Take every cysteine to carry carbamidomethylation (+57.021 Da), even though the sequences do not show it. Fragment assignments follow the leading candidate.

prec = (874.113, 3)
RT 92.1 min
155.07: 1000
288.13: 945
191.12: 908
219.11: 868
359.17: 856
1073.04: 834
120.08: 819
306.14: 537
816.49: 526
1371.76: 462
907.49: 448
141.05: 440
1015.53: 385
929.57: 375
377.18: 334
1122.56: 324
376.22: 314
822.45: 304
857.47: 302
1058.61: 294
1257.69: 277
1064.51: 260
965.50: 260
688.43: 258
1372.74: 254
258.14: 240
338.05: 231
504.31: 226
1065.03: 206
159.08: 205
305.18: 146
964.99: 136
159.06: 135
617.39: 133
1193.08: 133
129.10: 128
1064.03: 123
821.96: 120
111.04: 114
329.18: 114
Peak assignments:
mz,ion
305.18,y3+ +TGK
376.22,y4+ +A
504.31,y5+ +K
617.39,y6+ +L
688.43,y7+ +A
816.49,y9+ +GA
929.57,y10+ +L
1058.61,y11+ +E
1257.69,y13+ +AQ
1371.76,y14+ +N
821.96,y17++ +GTI
907.49,y19++ +GN
964.99,y20++ +D
1015.53,y21++ +T
1073.04,y22++ +D
1122.56,y23++ +V
219.11,b2+ +AF
306.14,b3+ +S
377.18,b4+ +A
129.10,y1-H2O+
1064.03,y22-H2O++
1064.51,y22-NH3++
1193.08,y25-NH3++
288.13,b3-H2O+
359.17,b4-H2O+
191.12,a2+
159.08,internal SA
258.14,internal SAV
329.18,internal TIN
120.08,imm(F)
965.50,y20++ iso1
Suggested sequence: AFSAVDTDGNGTINAQELGAALKATGK - confident, 99%
Modifications: none | Monoisotopic mass: 2619.3140 Da | Bonds covered: 18 of 26 | Protein match: Calmodulin-like protein 5 (CALML5, Q9NZT1) | Residues: 16-42 | Observed mass: 2619.317 Da

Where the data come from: Sample species: Homo sapiens. Conditions of this sample: material: ejaculated spermatozoa. The protease here was trypsin. Fragmentation was carried out by HCD.